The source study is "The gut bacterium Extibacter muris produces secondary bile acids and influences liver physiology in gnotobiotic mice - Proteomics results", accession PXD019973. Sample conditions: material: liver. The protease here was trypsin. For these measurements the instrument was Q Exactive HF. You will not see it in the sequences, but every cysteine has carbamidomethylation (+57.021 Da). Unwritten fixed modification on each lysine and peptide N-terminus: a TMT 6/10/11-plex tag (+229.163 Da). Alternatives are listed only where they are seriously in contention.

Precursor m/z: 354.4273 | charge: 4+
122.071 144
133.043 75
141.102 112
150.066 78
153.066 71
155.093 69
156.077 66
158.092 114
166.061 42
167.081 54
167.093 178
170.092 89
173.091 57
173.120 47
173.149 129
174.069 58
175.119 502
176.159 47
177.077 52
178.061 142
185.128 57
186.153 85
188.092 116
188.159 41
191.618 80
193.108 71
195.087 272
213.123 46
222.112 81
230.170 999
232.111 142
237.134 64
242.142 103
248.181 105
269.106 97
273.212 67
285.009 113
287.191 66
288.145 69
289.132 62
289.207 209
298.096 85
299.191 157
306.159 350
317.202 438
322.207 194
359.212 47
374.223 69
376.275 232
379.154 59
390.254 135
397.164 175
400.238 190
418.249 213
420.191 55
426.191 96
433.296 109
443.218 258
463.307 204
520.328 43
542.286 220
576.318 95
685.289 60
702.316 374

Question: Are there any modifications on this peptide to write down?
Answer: Modifications to report: none.

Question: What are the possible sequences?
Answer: STTGHCVHMR, almost certain, 99%

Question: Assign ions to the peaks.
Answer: [(230.170, "intact tag"), (175.119, "y1"), (317.202, "b1"), (702.316, "y5"), (306.159, "y2"), (443.218, "y3"), (542.286, "y4"), (418.249, "b2"), (289.207, "a1"), (400.238, "b2-H2O"), (397.164, "int. HCV"), (390.254, "a2"), (158.092, "y1-NH3"), (426.191, "y3-NH3"), (576.318, "b4"), (222.112, "y3²⁺"), (133.043, "Imm-C(cam)"), (289.132, "y2-NH3"), (685.289, "y5-NH3"), (420.191, "y6²⁺")]

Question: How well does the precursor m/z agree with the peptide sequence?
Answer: m/z calculated: 354.4275. Resulting error: -0.5 ppm.

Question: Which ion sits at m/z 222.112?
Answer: m/z 222.112 corresponds to y3²⁺, i.e. the last 3 residues (HMR), charge 2+.